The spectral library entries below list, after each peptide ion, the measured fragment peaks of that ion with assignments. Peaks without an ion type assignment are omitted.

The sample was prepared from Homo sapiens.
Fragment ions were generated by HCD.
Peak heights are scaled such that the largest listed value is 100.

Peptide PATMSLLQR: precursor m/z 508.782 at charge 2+
141.102|63 [a2]
158.093|4 [y1-NH3]
169.097|56 [b2]
173.092|4 [AT internal]
175.119|29 [y1]
201.124|11 [SL internal]
252.135|13 [b3-H2O]
270.145|32 [b3]
286.152|9 [y2-NH3]
303.179|8 [y2]
399.236|3 [y3-NH3]
416.262|19 [y3]
499.777|3 [precursor-H2O++]
529.350|16 [y4]
616.379|76 [y5]
747.419|48 [y6]
830.452|8 [y7-H2O]
848.467|100 [y7]
901.492|15 [y8-H2O]
919.504|52 [y8]
ID confidence: confident

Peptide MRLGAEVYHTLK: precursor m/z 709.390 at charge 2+
110.073|14 [immonium H]
129.068|12 [GA internal]
129.104|14 [y1-H2O]
130.088|12 [y1-NH3]
143.120|18 [LG-CO internal]
147.115|30 [y1]
171.115|100 [LG internal]
173.094|10 [AE-CO internal]
201.089|26 [AE internal]
239.116|11 [HT internal]
242.153|49 [LGA internal]
258.112|25 [GAE internal]
260.200|14 [y2]
301.133|10 [YH internal]
357.180|13 [GAEV internal]
361.248|34 [y3]
371.197|34 [LGAE internal]
480.297|11 [y4-H2O]
480.767|28 [y8++]
498.310|38 [y4]
509.280|21 [y9++]
565.822|96 [y10++]
643.365|6 [y5-H2O]
661.376|92 [y5]
760.445|80 [y6]
889.487|62 [y7]
960.532|49 [y8]
999.536|15 [y9-H2O]
1017.548|99 [y9]
ID confidence: confident

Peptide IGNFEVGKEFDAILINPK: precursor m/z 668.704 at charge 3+
120.082|50 [immonium F]
129.103|36 [y1-H2O]
147.114|18 [y1]
171.114|27 [b2]
172.073|13 [GN internal]
186.125|22 [GK internal]
226.156|19 [y2-H2O]
234.126|16 [NF-CO internal]
244.167|100 [y2]
262.121|15 [NF internal]
277.120|21 [FE internal]
285.158|42 [b3]
341.184|22 [y3-NH3]
358.211|83 [y3]
391.164|14 [NFE internal]
448.187|15 [GNFE internal]
471.297|43 [y4]
584.382|90 [y5]
672.881|13 [y12++]
697.468|37 [y6]
722.417|28 [y13++]
768.501|39 [y7]
778.438|14 [y14-NH3++]
786.940|24 [y14++]
860.470|18 [y15++]
860.974|22 [y15++ 13C]
883.528|33 [y8]
946.005|41 [y17++]
1030.597|23 [y9]
1159.651|29 [y10]
1344.757|17 [y12]
ID confidence: confident